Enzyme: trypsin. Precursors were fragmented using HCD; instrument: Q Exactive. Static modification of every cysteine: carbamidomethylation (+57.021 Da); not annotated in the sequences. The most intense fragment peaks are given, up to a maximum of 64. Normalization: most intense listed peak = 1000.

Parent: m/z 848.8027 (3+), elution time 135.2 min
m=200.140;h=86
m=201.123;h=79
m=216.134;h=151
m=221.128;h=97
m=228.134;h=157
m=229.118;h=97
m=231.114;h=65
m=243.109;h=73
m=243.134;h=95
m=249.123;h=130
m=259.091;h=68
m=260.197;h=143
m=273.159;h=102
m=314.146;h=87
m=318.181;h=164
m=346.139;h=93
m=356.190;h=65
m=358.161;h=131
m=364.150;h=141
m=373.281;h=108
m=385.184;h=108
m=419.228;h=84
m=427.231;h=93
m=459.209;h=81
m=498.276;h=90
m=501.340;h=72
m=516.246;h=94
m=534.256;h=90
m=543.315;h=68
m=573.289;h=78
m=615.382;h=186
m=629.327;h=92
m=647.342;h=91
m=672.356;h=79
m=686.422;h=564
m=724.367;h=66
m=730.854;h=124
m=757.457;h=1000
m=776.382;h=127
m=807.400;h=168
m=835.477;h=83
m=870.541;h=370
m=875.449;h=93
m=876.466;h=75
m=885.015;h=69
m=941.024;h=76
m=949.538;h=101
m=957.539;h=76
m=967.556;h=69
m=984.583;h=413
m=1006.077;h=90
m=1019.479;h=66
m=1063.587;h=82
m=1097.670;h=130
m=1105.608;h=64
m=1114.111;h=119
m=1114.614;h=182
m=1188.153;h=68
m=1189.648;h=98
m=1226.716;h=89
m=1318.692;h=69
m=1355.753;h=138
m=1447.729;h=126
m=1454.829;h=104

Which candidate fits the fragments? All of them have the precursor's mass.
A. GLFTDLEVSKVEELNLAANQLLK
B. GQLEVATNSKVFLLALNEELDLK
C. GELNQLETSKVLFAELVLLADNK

GLFTDLEVSKVEELNLAANQLLK, option A. Per candidate, the matched b and y ions number 28 for A, 1 for B and 1 for C.

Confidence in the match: 99%
Assigned peaks: int. LN-28 (200.14) | int. DL-28 (201.12) | int. SK (216.13) | int. FT-28 (221.13) | int. LN (228.13) | int. DL (229.12) | int. FT-18 (231.11) | int. NQ (243.11) | int. LE (243.13) | int. FT (249.12) | int. EE (259.09) | y2 (260.20) | int. ANQ (314.15) | b3 (318.18) | int. FTD-18 (346.14) | int. DLE (358.16) | int. FTD (364.15) | y3 (373.28) | int. AANQ (385.18) | b4 (419.23) | int. ANQL (427.23) | int. TDLE (459.21) | y4 (501.34) | b5-18 (516.25) | b5 (534.26) | y5 (615.38) | b6-18 (629.33) | b6 (647.34) | y6 (686.42) | b13^2 (724.37) | y7 (757.46) | b7 (776.38) | y15^2 (835.48) | y8 (870.54) | b8 (875.45) | y16^2 (885.02) | y17-17^2 (941.02) | y17^2 (949.54) | y9-17 (967.56) | y9 (984.58) | y18^2 (1006.08) | y19^2 (1063.59) | y10 (1097.67) | y20-17^2 (1105.61) | y20^2 (1114.11) | y20^2 13C (1114.61) | b11 (1189.65) | y11 (1226.72) | b12 (1318.69) | y12 (1355.75) | b13 (1447.73) | y13 (1454.83)